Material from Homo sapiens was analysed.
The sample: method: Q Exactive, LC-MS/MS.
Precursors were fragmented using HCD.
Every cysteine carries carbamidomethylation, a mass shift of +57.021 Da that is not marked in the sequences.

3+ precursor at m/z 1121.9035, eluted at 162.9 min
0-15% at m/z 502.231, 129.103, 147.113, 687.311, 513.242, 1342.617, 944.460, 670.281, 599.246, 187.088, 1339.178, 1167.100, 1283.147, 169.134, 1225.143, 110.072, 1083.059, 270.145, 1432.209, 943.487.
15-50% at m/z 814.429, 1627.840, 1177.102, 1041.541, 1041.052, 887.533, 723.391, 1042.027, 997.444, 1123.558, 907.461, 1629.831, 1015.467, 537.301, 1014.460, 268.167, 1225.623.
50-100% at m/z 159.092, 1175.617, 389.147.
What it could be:
1. SDWLNANNVPATPVAWPSQEGQNPSLSSIRK (prob. 90%)
Mods: none
Molecular formula: C147H227N43O48
Mass error: +7.2 ppm
Matched intensity: 73%
Backbone bonds with an ion: 10 of 30
Protein match: Carbamoyl-phosphate synthase [ammonia], mitochondrial (CPS1, P31327)
Position in protein: 1395-1425
Species: Homo sapiens
Residues the ladder does not order: S1-W3, N5-A6, P10-T12, P13-A15, P17-N23, P24-R30
Peak identities:
m/z 129.103: y1-H2O
m/z 147.113: y1
m/z 159.092: imm. W
m/z 268.167: internal VPA
m/z 270.145: internal PAT
m/z 389.147: b3
m/z 502.231: b4
m/z 537.301: internal PATPVA
m/z 599.246: b5-NH3
m/z 670.281: b6-NH3
m/z 687.311: b6
m/z 814.429: y15^2+
m/z 887.533: y8
m/z 907.461: y16^2+
m/z 997.444: b9-NH3
m/z 1014.460: b9
m/z 1015.467: b9 isotope
m/z 1041.052: y19^2+
m/z 1083.059: y20-NH3^2+
m/z 1167.100: y22-NH3^2+
m/z 1175.617: y22^2+
m/z 1225.143: y23^2+
m/z 1339.178: y25^2+
m/z 1627.840: y15
m/z 1629.831: y30-H2O^2+